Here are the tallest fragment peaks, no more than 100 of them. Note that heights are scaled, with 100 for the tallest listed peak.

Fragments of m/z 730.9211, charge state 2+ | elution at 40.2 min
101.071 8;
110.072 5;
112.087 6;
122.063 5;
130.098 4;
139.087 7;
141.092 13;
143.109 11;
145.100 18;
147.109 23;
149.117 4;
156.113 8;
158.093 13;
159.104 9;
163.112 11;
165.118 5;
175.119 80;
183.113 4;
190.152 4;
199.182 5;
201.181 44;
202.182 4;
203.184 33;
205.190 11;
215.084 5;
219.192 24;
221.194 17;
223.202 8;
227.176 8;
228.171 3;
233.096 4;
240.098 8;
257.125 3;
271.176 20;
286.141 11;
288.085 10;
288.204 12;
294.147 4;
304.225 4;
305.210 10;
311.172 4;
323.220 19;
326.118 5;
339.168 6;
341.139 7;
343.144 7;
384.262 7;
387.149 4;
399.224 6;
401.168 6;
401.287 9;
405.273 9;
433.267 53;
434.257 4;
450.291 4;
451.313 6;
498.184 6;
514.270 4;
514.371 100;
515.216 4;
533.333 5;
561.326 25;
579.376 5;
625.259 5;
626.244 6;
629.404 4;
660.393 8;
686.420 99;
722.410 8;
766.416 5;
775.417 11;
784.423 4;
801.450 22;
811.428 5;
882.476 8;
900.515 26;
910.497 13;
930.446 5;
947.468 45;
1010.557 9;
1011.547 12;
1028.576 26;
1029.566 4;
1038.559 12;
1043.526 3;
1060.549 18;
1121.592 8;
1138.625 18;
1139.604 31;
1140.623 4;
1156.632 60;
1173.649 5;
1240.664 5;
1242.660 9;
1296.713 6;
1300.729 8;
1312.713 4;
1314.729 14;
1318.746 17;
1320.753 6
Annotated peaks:
m/z 101.07: Q immonium
m/z 112.09: R-NH3 immonium
m/z 158.09: y1-NH3
m/z 175.12: y1
m/z 199.18: int LL-CO
m/z 227.18: int LL
m/z 271.18: y2-NH3
m/z 286.14: int GDL
m/z 288.09: int DGD
m/z 288.20: y2
m/z 305.21: intact tag
m/z 384.26: y3-NH3
m/z 387.15: int VDGD
m/z 399.22: int GDLL
m/z 401.17: int DGDL
m/z 401.29: y3
m/z 405.27: a1
m/z 433.27: b1
m/z 514.37: y4
m/z 533.33: a2
m/z 561.33: b2
m/z 629.40: y5
m/z 660.39: b3
m/z 686.42: y6
m/z 722.41: precursor-NH3++
m/z 775.42: b4
m/z 784.42: y7-NH3
m/z 801.45: y7
m/z 900.52: y8
m/z 930.45: b6-NH3
m/z 947.47: b6
m/z 1010.56: y9-H2O
m/z 1011.55: y9-NH3
m/z 1028.58: y9
m/z 1043.53: b7-NH3
m/z 1060.55: b7
m/z 1156.63: b8-NH3
m/z 1173.65: b8
Best candidate: [+304.2054]-QQVDGDLLLR
Reliability: secure
Modifications: an iTRAQ 8-plex tag on the N-terminus
Formula: C56[13C]7H109N18[15N]O20
Theoretical neutral mass: 1459.8301 Da
Matched intensity: 57%
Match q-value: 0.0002
Protein's organism: Capra hircus
Measured neutral mass: 1459.828 Da
Residues the ladder does not order: none

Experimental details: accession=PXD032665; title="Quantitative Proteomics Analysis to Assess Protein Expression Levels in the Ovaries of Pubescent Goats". The sample analysed here came from Capra hircus. The protein sample was treated with trypsin for digestion. MS instrument: Q Exactive HF.